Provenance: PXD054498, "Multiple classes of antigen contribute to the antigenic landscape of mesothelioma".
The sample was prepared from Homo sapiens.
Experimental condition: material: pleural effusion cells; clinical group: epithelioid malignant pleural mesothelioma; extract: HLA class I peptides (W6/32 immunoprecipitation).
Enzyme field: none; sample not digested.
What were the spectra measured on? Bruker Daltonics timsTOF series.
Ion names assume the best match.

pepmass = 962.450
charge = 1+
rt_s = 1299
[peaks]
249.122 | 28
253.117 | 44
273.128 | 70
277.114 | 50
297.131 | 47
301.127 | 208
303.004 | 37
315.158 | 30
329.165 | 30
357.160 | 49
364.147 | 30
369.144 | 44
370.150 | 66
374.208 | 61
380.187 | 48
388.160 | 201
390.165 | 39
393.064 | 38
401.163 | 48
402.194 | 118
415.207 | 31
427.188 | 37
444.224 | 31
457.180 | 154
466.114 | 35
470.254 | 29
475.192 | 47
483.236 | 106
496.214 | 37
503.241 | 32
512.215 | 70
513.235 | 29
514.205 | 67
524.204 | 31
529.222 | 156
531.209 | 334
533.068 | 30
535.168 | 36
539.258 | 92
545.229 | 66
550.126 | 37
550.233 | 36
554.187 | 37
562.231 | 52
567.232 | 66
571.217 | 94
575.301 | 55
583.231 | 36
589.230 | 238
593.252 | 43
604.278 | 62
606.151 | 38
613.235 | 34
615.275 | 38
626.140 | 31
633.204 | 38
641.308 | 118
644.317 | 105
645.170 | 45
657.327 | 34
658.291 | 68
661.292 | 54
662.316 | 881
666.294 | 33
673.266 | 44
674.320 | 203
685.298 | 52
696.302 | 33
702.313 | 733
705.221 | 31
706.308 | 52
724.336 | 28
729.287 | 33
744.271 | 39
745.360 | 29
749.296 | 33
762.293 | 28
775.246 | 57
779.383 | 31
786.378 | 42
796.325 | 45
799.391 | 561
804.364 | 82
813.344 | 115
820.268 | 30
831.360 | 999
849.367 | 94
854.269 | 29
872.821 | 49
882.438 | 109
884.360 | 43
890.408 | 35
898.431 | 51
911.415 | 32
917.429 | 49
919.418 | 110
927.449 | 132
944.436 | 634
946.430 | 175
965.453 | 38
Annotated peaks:
575.301  y6
799.391  y8
301.127  b2
388.160  b3
475.192  b4
589.230  b6
702.313  b7
831.360  b8
470.254  y5-18
644.317  y7-18
457.180  b4-18
514.205  b5-18
813.344  b8-18
674.320  a7
944.436  precursor-18
369.144  int. HSSG
Peptide: YHSSGGLEL 99%
Molecular formula: C42H63N11O15; Monoisotopic mass: 961.4505 Da; Explained intensity: 44%; Bond coverage: 7 of 8; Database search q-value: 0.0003; Species: Homo sapiens